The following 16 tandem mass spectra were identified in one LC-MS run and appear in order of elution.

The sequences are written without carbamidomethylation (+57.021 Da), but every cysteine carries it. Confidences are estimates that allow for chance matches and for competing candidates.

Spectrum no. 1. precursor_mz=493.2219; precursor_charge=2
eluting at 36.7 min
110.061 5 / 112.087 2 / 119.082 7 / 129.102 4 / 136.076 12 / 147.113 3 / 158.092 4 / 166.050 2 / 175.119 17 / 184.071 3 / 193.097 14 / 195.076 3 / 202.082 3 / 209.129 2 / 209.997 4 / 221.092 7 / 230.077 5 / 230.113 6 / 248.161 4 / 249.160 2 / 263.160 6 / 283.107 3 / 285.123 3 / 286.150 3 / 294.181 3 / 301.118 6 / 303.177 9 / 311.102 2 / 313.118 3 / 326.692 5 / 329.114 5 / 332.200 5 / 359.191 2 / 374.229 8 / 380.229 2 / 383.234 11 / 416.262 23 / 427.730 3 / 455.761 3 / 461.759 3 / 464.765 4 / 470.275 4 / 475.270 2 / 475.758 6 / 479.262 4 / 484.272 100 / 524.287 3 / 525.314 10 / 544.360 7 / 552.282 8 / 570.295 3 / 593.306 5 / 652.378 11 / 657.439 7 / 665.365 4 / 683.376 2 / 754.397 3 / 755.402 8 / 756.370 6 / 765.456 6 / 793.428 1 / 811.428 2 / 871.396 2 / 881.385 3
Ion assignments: {"147.113": "y1+ +K", "294.181": "y2+ +F", "479.262": "y4+ +AN", "593.306": "y5+ +N", "756.370": "y6+ +Y", "871.396": "y7+ +D", "230.077": "b2+ +ND", "129.102": "y1-H2O+", "202.082": "a2+", "136.076": "imm. Y"}
Best match: NDYNANFK 0.90

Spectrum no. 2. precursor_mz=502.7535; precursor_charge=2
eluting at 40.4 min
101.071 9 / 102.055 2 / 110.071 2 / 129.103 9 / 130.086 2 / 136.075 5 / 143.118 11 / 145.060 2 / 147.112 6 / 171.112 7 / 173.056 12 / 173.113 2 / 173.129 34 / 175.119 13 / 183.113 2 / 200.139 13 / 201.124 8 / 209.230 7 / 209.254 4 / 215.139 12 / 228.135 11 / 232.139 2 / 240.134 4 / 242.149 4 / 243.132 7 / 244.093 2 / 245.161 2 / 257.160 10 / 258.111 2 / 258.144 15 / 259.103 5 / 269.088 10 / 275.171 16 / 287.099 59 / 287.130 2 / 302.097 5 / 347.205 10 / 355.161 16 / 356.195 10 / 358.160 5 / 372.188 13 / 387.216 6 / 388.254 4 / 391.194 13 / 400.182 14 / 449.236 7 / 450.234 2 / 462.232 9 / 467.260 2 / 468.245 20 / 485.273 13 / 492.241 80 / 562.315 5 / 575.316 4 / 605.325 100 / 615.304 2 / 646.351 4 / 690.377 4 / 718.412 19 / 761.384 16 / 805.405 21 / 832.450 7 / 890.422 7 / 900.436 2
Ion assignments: {"175.119": "y1+ +R", "391.194": "y3+ +SE", "492.241": "y4+ +T", "605.325": "y5+ +I", "718.412": "y6+ +I", "832.450": "y7+ +N", "173.056": "b2+ +DG", "287.099": "b3+ +N", "400.182": "b4+ +I", "269.088": "b3-H2O+", "145.060": "a2+", "259.103": "a3+", "372.188": "a4+", "200.139": "int(NI-CO)", "215.139": "int(IT)", "228.135": "int(NI)", "102.055": "imm. E"}
Best match: DGNIITSER 0.99

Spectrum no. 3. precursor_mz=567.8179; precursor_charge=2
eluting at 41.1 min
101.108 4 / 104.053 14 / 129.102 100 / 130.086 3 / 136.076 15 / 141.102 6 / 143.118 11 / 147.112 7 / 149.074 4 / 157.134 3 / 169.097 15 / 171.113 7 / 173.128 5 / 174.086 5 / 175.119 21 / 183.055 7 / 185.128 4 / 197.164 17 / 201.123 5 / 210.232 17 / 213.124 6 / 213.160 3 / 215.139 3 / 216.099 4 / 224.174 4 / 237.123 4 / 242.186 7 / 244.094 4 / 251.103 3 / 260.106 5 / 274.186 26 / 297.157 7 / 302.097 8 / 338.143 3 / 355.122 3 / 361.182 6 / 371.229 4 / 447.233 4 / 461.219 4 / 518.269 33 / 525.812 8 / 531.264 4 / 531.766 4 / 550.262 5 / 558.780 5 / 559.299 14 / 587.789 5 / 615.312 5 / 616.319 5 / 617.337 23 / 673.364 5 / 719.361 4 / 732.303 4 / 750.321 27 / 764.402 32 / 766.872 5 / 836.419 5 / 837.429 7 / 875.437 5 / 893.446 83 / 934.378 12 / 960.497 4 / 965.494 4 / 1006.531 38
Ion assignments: {"175.119": "y1+ +R", "447.233": "y4+ +SGQ", "518.269": "y5+ +A", "617.337": "y6+ +V", "764.402": "y7+ +F", "893.446": "y8+ +E", "1006.531": "y9+ +I", "242.186": "b2+ +KI", "371.229": "b3+ +E", "875.437": "y8-H2O+", "224.174": "b2-H2O+", "101.108": "a1+", "559.299": "prec-NH3++", "216.099": "int(ASG)"}
Best match: KIEFVASGQR 0.99

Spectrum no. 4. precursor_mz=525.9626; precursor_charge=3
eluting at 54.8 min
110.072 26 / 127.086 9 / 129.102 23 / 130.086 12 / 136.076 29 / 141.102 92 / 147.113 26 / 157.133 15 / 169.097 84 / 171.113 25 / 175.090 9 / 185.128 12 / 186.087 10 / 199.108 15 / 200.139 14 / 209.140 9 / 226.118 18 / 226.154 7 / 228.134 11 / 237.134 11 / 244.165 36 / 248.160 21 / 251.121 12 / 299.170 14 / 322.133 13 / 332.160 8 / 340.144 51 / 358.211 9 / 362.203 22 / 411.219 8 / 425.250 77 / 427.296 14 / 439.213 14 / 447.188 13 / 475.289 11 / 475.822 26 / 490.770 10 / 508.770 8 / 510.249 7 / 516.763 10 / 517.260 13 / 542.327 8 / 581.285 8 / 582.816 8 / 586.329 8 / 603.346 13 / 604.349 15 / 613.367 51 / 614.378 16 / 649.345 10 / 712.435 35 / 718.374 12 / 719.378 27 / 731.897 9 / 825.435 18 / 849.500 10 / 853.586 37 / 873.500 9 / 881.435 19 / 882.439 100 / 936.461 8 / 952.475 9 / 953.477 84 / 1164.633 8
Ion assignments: {"147.113": "y1+ +K", "873.500": "y8+", "1164.633": "y10+ +YQ", "582.816": "y10++", "731.897": "y13++ +ANI", "185.128": "b2+ +IA", "299.170": "b3+ +N", "129.102": "y1-H2O+", "130.086": "y1-NH3+", "157.133": "a2+", "136.076": "imm. Y"}
Best match: IANIYQTGTPLEKK 0.90

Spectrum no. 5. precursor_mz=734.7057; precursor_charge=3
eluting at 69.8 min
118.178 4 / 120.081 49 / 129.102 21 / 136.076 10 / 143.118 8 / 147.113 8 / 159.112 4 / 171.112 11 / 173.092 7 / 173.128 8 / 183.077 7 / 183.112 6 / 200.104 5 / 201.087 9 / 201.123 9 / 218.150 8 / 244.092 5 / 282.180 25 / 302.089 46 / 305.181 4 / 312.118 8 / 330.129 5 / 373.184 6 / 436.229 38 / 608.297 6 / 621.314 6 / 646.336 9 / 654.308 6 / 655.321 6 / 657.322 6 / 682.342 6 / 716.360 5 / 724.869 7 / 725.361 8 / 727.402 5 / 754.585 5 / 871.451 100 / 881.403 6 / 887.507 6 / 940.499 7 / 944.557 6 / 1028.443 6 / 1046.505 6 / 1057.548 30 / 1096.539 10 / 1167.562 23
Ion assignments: {"147.113": "y1+ +K", "218.150": "y2+ +A", "646.336": "y6+", "871.451": "y8+ +PQ", "436.229": "y8++", "1057.548": "y10+ +SV", "201.087": "b2+ +EA", "330.129": "b3+ +E", "129.102": "y1-H2O+", "201.123": "y2-NH3+", "183.077": "b2-H2O+", "312.118": "b3-H2O+", "881.403": "b10-H2O+", "657.322": "b14-H2O++", "173.092": "a2+", "244.092": "int(QD)", "654.308": "int(PQDVVD)", "120.081": "imm. F"}
Best match: EAEAGKQGAGFVSVPQDVVDAK 0.90

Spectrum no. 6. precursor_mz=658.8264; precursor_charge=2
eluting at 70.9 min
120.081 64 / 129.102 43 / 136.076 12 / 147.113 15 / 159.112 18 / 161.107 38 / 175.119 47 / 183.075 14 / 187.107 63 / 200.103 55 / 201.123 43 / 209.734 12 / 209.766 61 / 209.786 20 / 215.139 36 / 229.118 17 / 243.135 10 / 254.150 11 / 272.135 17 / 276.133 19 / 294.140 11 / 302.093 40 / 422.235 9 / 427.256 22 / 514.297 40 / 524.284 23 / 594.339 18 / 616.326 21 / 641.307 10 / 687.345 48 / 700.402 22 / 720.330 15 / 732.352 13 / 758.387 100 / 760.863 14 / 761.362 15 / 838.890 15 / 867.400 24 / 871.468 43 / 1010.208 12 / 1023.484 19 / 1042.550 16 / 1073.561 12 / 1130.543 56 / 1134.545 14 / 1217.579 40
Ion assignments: {"175.119": "y1+ +R", "524.284": "y4+ +YVS", "687.345": "y5+ +Y", "758.387": "y6+ +A", "871.468": "y7+ +I", "1130.543": "y10+ +GSD", "1217.579": "y11+ +S", "187.107": "b2+ +VS", "159.112": "a2+", "136.076": "imm. Y"}
Best match: VSGSDIAYYVSR 0.99

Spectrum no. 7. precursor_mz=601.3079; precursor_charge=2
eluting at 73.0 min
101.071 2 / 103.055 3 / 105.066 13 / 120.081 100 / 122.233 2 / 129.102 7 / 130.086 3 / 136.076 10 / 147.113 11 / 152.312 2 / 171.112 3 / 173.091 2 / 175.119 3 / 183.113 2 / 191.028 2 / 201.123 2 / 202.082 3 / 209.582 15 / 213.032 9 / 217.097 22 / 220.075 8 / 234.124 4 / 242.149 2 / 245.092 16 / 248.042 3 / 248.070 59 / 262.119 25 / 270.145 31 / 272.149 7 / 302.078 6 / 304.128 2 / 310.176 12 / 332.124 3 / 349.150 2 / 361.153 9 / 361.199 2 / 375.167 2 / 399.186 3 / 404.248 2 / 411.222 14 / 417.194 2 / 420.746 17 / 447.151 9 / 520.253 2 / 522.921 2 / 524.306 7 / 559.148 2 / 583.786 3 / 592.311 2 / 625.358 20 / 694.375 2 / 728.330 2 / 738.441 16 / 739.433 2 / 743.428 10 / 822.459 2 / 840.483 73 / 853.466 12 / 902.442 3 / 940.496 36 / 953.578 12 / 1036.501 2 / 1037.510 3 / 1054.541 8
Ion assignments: {"147.113": "y1+ +K", "310.176": "y2+ +Y", "411.222": "y3+ +T", "524.306": "y4+ +L", "625.358": "y5+ +T", "738.441": "y6+ +I", "853.466": "y7+ +D", "940.496": "y8+ +S", "1054.541": "y9+ +N", "262.119": "b2+ +FN", "349.150": "b3+ +S", "129.102": "y1-H2O+", "130.086": "y1-NH3+", "245.092": "b2-NH3+", "332.124": "b3-NH3+", "447.151": "b4-NH3+", "234.124": "a2+", "202.082": "int(NS)", "120.081": "imm. F", "136.076": "imm. Y"}
Best match: FNSDITLTYK 0.99

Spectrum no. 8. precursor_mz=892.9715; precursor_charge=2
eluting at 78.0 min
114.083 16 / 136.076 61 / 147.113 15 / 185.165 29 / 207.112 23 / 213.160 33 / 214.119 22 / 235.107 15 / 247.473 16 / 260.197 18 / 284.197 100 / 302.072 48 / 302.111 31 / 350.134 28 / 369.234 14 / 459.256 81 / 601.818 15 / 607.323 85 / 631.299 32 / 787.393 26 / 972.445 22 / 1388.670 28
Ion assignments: {"147.113": "y1+ +K", "459.256": "y4+ +PTN", "631.299": "y6+ +GD", "787.393": "y8+ +GV", "1388.670": "y14+", "213.160": "b2+ +LV", "284.197": "b3+ +A", "185.165": "a2+", "214.119": "int(GVG)"}
Best match: LVALGDSLTQGVGDPTNK 0.90

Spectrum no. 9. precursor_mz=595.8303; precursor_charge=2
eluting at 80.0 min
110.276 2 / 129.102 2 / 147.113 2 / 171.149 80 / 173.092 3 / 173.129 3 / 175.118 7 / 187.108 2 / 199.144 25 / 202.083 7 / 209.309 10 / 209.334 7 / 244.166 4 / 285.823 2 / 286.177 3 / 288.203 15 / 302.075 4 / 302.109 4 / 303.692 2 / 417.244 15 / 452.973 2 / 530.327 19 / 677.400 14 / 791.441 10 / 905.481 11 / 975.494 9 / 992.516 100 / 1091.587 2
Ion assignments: {"175.118": "y1+ +R", "288.203": "y2+ +L", "417.244": "y3+ +E", "530.327": "y4+ +L", "677.400": "y5+ +F", "791.441": "y6+ +N", "905.481": "y7+ +N", "992.516": "y8+ +S", "1091.587": "y9+ +V", "199.144": "b2+ +VV", "286.177": "b3+ +S", "975.494": "y8-NH3+", "171.149": "a2+", "187.108": "int(VS)", "202.083": "int(SN)"}
Best match: VVSNNFLELR 0.99

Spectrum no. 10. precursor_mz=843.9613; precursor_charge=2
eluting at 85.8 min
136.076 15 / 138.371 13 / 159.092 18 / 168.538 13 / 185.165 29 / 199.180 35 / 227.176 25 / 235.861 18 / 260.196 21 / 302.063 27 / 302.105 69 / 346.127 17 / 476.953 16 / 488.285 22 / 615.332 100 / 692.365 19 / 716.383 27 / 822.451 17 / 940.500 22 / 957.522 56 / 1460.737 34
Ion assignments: {"260.196": "y2+ +LK", "615.332": "y5+ +PEE", "716.383": "y6+ +T", "957.522": "y8+ +QL", "1460.737": "y13+", "227.176": "b2+ +IL", "940.500": "y8-NH3+", "199.180": "a2+"}
Best match: ILTDSSIQLTPEELK 0.90

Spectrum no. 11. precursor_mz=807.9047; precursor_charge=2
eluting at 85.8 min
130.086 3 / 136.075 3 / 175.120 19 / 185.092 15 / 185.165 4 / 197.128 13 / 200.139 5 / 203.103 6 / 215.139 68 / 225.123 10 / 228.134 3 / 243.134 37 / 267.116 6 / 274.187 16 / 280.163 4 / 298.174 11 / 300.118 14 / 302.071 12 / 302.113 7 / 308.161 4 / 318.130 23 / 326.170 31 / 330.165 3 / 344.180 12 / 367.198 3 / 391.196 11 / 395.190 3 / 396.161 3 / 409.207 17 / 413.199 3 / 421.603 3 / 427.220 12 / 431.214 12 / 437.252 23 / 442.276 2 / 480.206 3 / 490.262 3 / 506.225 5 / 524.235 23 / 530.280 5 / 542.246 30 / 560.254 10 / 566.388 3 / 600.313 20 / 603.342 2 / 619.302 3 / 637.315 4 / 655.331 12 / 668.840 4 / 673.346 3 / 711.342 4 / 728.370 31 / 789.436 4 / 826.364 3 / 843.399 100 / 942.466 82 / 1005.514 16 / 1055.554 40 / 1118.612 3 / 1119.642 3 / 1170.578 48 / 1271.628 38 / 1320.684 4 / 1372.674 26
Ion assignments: {"175.120": "y1+ +R", "274.187": "y2+ +V", "437.252": "y3+ +Y", "600.313": "y4+ +Y", "728.370": "y5+ +Q", "843.399": "y6+ +D", "942.466": "y7+ +V", "1055.554": "y8+ +L", "1170.578": "y9+ +D", "1271.628": "y10+ +T", "1372.674": "y11+ +T", "243.134": "b2+ +EL", "344.180": "b3+ +T", "560.254": "b5+ +TD", "673.346": "b6+ +L", "711.342": "y5-NH3+", "826.364": "y6-NH3+", "413.199": "y6-H2O++", "225.123": "b2-H2O+", "326.170": "b3-H2O+", "427.220": "b4-H2O+", "542.246": "b5-H2O+", "655.331": "b6-H2O+", "215.139": "a2+", "185.092": "int(TT-H2O)", "203.103": "int(TT)", "300.118": "int(TTD-H2O)", "318.130": "int(TTD)", "330.165": "int(TDL)", "431.214": "int(LTTD)", "506.225": "int(VDQY)", "136.075": "imm. Y"}
Best match: ELTTDLVDQYYVR 0.99
Probably mixed in: MYTTISESVIDVTR, charge 2, m/z 807.91; its peaks: b3+ 396.161, y4+ 490.262, y5+ 603.342, y9+ 1005.514, y10+ 1118.612

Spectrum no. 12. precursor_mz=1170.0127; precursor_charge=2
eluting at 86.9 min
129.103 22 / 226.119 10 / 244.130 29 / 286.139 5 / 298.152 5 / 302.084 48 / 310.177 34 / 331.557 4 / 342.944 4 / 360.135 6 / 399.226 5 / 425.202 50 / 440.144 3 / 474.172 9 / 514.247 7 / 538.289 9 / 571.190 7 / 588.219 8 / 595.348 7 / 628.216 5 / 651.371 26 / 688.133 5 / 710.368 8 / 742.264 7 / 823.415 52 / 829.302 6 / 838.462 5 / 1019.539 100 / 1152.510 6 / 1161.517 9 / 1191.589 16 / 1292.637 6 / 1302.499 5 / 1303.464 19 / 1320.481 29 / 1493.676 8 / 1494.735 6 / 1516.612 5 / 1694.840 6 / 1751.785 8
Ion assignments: {"310.177": "y2+ +KY", "425.202": "y3+ +D", "538.289": "y4+ +I", "651.371": "y5+ +L", "823.415": "y7+ +GD", "1019.539": "y9+ +PV", "1191.589": "y11+ +GD", "1292.637": "y12+ +T", "1751.785": "y18+", "360.135": "b4+", "474.172": "b5+ +N", "588.219": "b6+ +N", "1320.481": "b15+", "1516.612": "b17+ +PV", "571.190": "b6-NH3+", "628.216": "b7-NH3+", "742.264": "b9-NH3+", "829.302": "b10-NH3+", "1302.499": "b15-H2O+", "1303.464": "b15-NH3+", "1161.517": "prec-NH3++", "244.130": "int(DK)", "286.139": "int(GDL)", "399.226": "int(GDLI)", "595.348": "int(PVGDLI)"}
Best match: MGGNNNGGGSSNTGDPVGDLIDKY 0.90

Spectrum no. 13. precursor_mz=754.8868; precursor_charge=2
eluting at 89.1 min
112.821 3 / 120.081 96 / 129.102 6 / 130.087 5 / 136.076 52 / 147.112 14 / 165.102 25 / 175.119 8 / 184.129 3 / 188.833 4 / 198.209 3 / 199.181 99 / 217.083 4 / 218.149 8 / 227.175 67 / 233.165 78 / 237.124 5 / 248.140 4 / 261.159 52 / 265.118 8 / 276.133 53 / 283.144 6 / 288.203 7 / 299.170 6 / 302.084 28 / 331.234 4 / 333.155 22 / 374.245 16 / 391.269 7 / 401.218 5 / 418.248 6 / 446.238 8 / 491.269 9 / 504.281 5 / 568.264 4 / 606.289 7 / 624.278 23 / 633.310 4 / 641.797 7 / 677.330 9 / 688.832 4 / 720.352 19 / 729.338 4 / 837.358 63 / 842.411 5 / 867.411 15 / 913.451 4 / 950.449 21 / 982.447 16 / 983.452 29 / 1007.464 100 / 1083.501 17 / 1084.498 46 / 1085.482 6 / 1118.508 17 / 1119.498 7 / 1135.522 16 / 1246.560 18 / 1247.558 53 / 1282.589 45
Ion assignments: {"147.112": "y1+ +K", "218.149": "y2+ +A", "331.234": "y3+ +L", "491.269": "y4+ +C", "606.289": "y5+ +D", "677.330": "y6+ +A", "837.358": "y7+ +C", "950.449": "y8+ +I", "1007.464": "y9+ +G", "1135.522": "y10+ +Q", "568.264": "y10++", "1282.589": "y11+ +F", "641.797": "y11++", "227.175": "b2+ +LI", "374.245": "b3+ +F", "129.102": "y1-H2O+", "130.087": "y1-NH3+", "1118.508": "y10-NH3+", "199.181": "a2+", "248.140": "int(FQ-CO)", "276.133": "int(FQ)", "299.170": "int(QGI)", "333.155": "int(FQG)", "446.238": "int(IFQG)", "120.081": "imm. F"}
Best match: LIFQGICADCLAK 0.99
Probably mixed in: LFYTDFSESELR, charge 2, m/z 753.86; its peaks: y1+ 175.119, b2+ 261.159, y2+ 288.203, y4+ 504.281, y6+ 720.352, y8+ 982.447, y9+ 1083.501, y10+ 1246.560

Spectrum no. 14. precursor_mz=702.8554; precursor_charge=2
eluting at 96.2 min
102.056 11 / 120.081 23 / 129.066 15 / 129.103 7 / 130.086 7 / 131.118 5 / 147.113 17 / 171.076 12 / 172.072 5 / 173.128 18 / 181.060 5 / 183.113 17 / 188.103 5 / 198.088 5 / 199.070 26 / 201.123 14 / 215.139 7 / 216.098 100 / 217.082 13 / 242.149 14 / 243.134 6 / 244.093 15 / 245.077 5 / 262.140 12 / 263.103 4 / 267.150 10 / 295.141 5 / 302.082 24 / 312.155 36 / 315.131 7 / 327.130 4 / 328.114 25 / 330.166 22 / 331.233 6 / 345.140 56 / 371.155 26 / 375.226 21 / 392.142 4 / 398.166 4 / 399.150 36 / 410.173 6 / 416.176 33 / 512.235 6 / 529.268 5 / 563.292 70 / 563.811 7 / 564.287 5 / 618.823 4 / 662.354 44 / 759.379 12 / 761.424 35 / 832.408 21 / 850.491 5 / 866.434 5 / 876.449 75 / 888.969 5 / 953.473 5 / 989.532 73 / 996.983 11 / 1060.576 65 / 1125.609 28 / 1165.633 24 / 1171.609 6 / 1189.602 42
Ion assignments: {"147.113": "y1+ +K", "262.140": "y2+ +D", "375.226": "y3+ +L", "563.292": "y5+ +GM", "662.354": "y6+ +V", "761.424": "y7+ +V", "876.449": "y8+ +D", "989.532": "y9+ +L", "1060.576": "y10+ +A", "1189.602": "y11+ +E", "216.098": "b2+ +TN", "345.140": "b3+ +E", "416.176": "b4+ +A", "529.268": "b5+ +L", "129.103": "y1-H2O+", "130.086": "y1-NH3+", "1171.609": "y11-H2O+", "198.088": "b2-H2O+", "199.070": "b2-NH3+", "327.130": "b3-H2O+", "328.114": "b3-NH3+", "398.166": "b4-H2O+", "399.150": "b4-NH3+", "512.235": "b5-NH3+", "188.103": "a2+", "244.093": "int(NE)", "315.131": "int(NEA)", "102.056": "imm. E"}
Best match: TNEALDVVGMLDK 0.99

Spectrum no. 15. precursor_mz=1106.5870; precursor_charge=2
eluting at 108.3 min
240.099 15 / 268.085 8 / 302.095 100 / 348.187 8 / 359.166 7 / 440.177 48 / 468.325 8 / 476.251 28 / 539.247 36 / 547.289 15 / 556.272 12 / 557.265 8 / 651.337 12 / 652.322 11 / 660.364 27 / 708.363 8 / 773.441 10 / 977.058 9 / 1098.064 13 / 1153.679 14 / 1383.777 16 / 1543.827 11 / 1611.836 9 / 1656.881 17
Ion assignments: {"348.187": "y4+", "476.251": "y6+ +GA", "547.289": "y7+ +A", "660.364": "y8+ +I", "773.441": "y9+ +I", "1153.679": "y13+", "1383.777": "y15+ +TE", "1543.827": "y16+ +C", "1656.881": "y17+ +L", "556.272": "b5+", "240.099": "b2-NH3+", "440.177": "b4-NH3+", "539.247": "b5-NH3+", "651.337": "b6-H2O+", "652.322": "b6-NH3+", "1098.064": "prec-NH3++"}
Best match: QQEAVLCTEGPLLIIAGAGSGK 0.90

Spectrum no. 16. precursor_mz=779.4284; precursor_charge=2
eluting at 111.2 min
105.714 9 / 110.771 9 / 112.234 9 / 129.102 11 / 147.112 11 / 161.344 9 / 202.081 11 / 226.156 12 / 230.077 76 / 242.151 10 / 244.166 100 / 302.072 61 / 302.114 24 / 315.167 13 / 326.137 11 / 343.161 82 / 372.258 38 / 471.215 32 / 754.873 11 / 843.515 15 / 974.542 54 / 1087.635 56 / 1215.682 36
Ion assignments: {"147.112": "y1+ +K", "244.166": "y2+ +P", "372.258": "y3+ +K", "843.515": "y7+", "974.542": "y8+ +M", "1087.635": "y9+ +L", "1215.682": "y10+ +Q", "230.077": "b2+ +ND", "343.161": "b3+ +L", "471.215": "b4+ +Q", "129.102": "y1-H2O+", "226.156": "y2-H2O+", "326.137": "b3-NH3+", "202.081": "a2+", "315.167": "a3+", "242.151": "int(LQ)"}
Best match: NDLQLMMNLLKPK 0.99

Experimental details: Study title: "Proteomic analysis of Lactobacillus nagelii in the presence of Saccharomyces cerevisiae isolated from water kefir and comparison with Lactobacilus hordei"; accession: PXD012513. Label-free proteomics of water kefir lactic acid bacteria (Lactobacillus nagelii and Lactobacillus hordei) grown alone or in co-culture with Saccharomyces cerevisiae, to predict metabolic exchange between bacteria and yeast. Cultures were grown in water kefir medium for 10 h in triplicate; this dataset holds a single-culture L. hordei run. Experimental condition: organism: Liquorilactobacillus hordei; strain: TMW 1.1822; material: whole culture cells; treatment: none (single culture); time: 10 hour; medium: water kefir medium. Enzyme: trypsin. The spectra come from Q Exactive HF, and fragmentation was by HCD.